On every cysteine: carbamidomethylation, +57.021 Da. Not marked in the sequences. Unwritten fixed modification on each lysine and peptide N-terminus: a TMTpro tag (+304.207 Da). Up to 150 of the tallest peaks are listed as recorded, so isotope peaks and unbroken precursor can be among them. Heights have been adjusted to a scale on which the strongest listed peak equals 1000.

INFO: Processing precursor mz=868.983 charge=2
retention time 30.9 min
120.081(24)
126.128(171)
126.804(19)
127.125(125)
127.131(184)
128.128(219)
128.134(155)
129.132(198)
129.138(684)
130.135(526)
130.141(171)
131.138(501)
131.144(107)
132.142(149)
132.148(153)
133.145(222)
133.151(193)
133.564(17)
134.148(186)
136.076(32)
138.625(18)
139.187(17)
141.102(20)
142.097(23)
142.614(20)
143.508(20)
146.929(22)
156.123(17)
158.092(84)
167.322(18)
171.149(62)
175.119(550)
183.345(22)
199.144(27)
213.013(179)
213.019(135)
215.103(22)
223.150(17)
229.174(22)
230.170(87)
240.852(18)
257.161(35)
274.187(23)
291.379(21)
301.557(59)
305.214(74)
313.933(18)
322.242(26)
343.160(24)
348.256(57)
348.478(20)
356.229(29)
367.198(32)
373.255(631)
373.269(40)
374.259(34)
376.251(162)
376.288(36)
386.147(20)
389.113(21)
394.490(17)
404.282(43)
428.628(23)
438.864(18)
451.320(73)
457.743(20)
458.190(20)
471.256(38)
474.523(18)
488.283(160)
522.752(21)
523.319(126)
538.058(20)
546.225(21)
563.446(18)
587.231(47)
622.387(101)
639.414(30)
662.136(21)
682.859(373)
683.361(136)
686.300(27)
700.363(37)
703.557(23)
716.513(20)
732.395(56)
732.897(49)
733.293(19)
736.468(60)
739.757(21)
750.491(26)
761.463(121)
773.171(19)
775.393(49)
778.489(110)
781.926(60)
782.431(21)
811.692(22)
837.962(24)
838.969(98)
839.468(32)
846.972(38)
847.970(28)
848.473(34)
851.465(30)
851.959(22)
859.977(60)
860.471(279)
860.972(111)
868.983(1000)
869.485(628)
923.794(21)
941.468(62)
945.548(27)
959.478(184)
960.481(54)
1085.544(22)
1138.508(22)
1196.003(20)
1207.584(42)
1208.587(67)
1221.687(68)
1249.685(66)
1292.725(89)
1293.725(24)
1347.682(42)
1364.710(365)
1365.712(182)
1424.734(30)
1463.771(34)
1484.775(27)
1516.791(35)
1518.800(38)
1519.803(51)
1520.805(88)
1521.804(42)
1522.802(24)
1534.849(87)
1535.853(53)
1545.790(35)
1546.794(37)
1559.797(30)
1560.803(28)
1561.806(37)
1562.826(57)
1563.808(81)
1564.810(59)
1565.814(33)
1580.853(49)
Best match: AFVRPSGTEDVVR
Confidence: 99%
Modifications: only the fixed ones | Molecular formula: C70[13C]7H126N20[15N]2O23 | Theoretical neutral mass: 1735.9542 Da | Explained intensity: 77%
Peaks accounted for:
m/z 868.983: prec^2
m/z 129.138: reporter
m/z 373.255: y3
m/z 869.485: prec^2 isotope
m/z 175.119: y1
m/z 130.135: reporter
m/z 131.138: reporter
m/z 682.859: b10^2
m/z 1364.710: b10
m/z 860.471: prec-NH3^2
m/z 133.145: reporter
m/z 128.128: reporter
m/z 129.132: reporter
m/z 133.151: reporter
m/z 134.148: reporter
m/z 959.478: y9
m/z 127.131: reporter
m/z 1365.712: b10 isotope
m/z 130.141: reporter
m/z 126.128: reporter
m/z 376.251: b1
m/z 488.283: y4
m/z 128.134: reporter
m/z 132.148: reporter
m/z 132.142: reporter
m/z 683.361: b10^2 isotope
m/z 523.319: b2
m/z 127.125: reporter
m/z 761.463: b4-NH3
m/z 860.972: prec-NH3^2 isotope
m/z 778.489: b4
m/z 131.144: reporter
m/z 622.387: b3
m/z 158.092: y1-NH3
m/z 305.214: cleaved tag
m/z 1221.687: a9
m/z 1249.685: b9
m/z 941.468: y9-H2O
m/z 171.149: internal VV-CO
m/z 781.926: b12^2
m/z 859.977: prec-H2O^2
m/z 348.256: a1
m/z 732.395: b11^2
m/z 960.481: y9 isotope
m/z 775.393: y7
m/z 732.897: b11^2 isotope
m/z 587.231: internal PSGTED
m/z 1347.682: b10-NH3
m/z 471.256: y4-NH3
m/z 700.363: y6-H2O
m/z 257.161: y2-NH3
m/z 1463.771: b11
m/z 374.259: y3 isotope
m/z 356.229: y3-NH3
m/z 945.548: b6-NH3
m/z 199.144: internal VV
m/z 750.491: a4
m/z 120.081: imm. F
m/z 343.160: internal PSGT
m/z 274.187: y2
m/z 215.103: internal DV
m/z 782.431: b12^2 isotope

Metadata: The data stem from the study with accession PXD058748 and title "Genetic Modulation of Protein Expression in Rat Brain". The sample was taken from Rattus norvegicus. The proteins had been digested by trypsin. Instrument and fragmentation method: Orbitrap Fusion, HCD.